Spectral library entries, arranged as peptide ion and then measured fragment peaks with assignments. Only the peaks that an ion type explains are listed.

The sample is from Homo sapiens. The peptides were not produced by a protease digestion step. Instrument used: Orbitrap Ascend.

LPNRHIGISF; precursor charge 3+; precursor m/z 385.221
110.0715 3 imm(H)
120.0807 100 imm(F)
166.0864 33 y1
183.1494 3 a2
201.1241 3 IS internal
235.1088 2 y2-H2O
253.1188 7 y2
258.1456 3 GIS internal
366.2187 7 b6(2+)
368.2039 4 PNR internal
481.2881 6 b4
485.7859 7 b9-H2O(2+)
505.2619 11 PNRH internal
590.3524 27 a5
601.3213 2 b5-NH3
618.3481 42 b5
675.3692 50 PNRHIG internal
703.4356 25 a6
731.4348 3 b6
760.4528 42 a7
788.4522 58 b7
873.5410 26 a8
901.5358 9 b8
988.5665 8 b9
Probability: 0.99